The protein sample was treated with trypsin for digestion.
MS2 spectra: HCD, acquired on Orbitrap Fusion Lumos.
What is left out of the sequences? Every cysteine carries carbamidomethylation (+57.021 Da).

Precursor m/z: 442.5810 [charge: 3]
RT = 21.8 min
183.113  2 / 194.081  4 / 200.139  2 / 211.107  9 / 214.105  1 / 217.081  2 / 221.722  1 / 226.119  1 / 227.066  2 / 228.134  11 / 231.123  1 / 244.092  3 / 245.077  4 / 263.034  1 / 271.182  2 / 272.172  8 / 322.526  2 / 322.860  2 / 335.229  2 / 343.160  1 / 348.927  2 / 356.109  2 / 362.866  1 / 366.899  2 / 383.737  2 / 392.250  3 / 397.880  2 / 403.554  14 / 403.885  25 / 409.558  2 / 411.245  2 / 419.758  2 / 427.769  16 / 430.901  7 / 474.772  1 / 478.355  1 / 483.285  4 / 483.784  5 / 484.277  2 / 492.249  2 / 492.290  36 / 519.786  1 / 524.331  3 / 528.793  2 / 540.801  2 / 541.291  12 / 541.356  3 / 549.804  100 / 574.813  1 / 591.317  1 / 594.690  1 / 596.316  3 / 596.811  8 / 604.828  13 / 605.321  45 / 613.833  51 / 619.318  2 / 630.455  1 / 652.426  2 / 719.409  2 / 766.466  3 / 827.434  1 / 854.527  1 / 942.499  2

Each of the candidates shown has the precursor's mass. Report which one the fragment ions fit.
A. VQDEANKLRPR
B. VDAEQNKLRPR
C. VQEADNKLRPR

VQDEANKLRPR, candidate A.

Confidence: 99%
Peak assignments:
- 200.139: a2
- 211.107: b2-NH3
- 217.081: int. DE-CO
- 227.066: int. DE-H2O
- 228.134: b2
- 244.092: int. QD
- 245.077: int. DE
- 271.182: y4 2+
- 272.172: y2
- 335.229: y5 2+
- 343.160: b3
- 383.737: y6-NH3 2+
- 392.250: y6 2+
- 409.558: y10 3+
- 411.245: y3-NH3
- 427.769: y7 2+
- 483.285: y8-H2O 2+
- 492.290: y8 2+
- 524.331: y4-NH3
- 540.801: y9-H2O 2+
- 541.291: y9-NH3 2+
- 541.356: y4
- 549.804: y9 2+
- 604.828: y10-H2O 2+
- 605.321: y10-NH3 2+
- 613.833: y10 2+
- 652.426: y5-NH3
- 766.466: y6-NH3
- 854.527: y7